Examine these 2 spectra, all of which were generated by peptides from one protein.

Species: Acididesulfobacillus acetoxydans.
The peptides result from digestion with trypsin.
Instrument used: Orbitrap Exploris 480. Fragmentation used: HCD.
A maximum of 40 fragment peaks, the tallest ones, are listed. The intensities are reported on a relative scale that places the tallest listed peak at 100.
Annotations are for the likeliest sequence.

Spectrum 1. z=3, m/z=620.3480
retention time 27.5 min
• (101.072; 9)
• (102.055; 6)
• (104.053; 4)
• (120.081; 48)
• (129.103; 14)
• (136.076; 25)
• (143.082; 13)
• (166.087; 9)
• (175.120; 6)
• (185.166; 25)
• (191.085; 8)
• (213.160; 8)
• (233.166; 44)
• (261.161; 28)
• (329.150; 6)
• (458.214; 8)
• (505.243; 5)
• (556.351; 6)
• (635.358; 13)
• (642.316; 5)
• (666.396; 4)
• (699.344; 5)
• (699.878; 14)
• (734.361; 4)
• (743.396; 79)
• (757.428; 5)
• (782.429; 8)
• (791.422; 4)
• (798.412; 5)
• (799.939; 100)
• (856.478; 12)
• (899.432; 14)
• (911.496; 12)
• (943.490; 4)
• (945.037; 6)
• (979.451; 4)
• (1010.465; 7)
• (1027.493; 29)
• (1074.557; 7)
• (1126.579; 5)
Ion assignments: 799.939 y15^2+, 743.396 y14^2+, 120.081 imm F, 233.166 a2, 261.161 b2, 699.878 y13^2+, 635.358 y12^2+, 856.478 y16^2+, 101.072 imm Q, 175.120 y1, 102.055 imm E, 757.428 y7, 791.422 y15-NH3^2+, 943.490 y9
First choice: FLISEAVRGEGGQLINR, probability 99%
Further peaks fit a co-eluting peptide: LVQGERDLYF, charge 2, m/z 620.32; its peaks: 166.087 y1, 213.160 b2, 329.150 y2, 798.412 b7, 899.432 y7, 911.496 b8, 1027.493 y8, 1074.557 b9

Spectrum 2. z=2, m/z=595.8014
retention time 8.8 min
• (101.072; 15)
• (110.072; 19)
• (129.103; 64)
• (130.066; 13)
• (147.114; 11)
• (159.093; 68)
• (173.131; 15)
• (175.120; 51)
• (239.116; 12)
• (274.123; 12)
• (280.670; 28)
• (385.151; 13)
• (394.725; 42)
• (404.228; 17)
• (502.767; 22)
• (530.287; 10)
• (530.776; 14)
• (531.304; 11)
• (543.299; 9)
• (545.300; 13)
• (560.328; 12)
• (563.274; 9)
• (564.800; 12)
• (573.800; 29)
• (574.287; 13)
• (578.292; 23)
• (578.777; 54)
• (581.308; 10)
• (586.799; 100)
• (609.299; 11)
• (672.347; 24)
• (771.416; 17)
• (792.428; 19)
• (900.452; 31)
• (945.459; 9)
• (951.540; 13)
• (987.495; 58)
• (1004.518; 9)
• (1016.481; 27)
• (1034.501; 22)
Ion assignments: 586.799 p-H2O^2+, 159.093 imm W, 987.495 y9-NH3, 175.120 y1, 394.725 y7^2+, 900.452 y8-NH3, 280.670 y5^2+, 1016.481 b9, 672.347 y6-NH3, 502.767 y9^2+, 404.228 y4, 771.416 y7-NH3, 385.151 b3-H2O, 274.123 b2, 560.328 y5, 945.459 b8, 543.299 y5-NH3, 1004.518 y9
First choice: WSEVERTGAR, probability 99%

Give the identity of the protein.
L-aspartate oxidase (DEACI_0555, A0A8S0WVX0).

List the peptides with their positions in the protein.
FLISEAVRGEGGQLINR (255-271), WSEVERTGAR (412-421).

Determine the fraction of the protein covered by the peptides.
Of 556 residues, they cover 27 (5%).